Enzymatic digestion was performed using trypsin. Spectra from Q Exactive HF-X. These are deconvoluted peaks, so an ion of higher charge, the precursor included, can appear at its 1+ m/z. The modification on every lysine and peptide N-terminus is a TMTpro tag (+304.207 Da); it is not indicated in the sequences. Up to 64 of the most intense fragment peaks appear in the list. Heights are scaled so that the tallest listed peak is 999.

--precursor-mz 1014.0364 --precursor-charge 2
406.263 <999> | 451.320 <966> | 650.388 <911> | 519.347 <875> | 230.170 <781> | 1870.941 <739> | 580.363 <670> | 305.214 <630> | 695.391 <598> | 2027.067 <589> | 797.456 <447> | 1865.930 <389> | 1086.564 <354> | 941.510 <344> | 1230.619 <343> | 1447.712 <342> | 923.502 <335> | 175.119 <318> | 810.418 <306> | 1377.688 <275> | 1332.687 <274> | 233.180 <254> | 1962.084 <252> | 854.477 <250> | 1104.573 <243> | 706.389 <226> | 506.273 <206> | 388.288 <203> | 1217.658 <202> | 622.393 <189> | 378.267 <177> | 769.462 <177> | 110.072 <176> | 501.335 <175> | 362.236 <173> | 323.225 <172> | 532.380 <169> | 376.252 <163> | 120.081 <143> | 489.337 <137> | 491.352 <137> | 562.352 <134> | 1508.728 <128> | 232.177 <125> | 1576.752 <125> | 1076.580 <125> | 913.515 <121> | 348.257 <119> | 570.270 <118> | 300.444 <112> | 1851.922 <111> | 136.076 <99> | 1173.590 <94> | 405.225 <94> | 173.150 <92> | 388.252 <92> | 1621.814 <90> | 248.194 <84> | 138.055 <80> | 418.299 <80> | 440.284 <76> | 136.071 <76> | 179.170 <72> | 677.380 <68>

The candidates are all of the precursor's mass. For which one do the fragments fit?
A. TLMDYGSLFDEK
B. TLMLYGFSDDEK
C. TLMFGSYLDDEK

(C)
b and y ions that find a matching peak: 12 for A, 14 for B and 22 for C.

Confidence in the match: 99%
What each peak is: immonium F at 120.081, immonium Y at 136.076, whole tag at 305.214, a1 at 378.267, b1 at 406.263, y1 at 451.320, a2 at 491.352, b2-H2O at 501.335, b2 at 519.347, y2-H2O at 562.352, y2 at 580.363, a3 at 622.393, b3 at 650.388, y3-H2O at 677.380, y3 at 695.391, a4 at 769.462, b4 at 797.456, y4 at 810.418, b5 at 854.477, a6 at 913.515, y5 at 923.502, b6 at 941.510, a7 at 1076.580, y6 at 1086.564, b7 at 1104.573, y7 at 1173.590, b8 at 1217.658, y8 at 1230.619, b9 at 1332.687, y9 at 1377.688, b10 at 1447.712, y10 at 1508.728, b11 at 1576.752, y11 at 1621.814, parent at 2027.067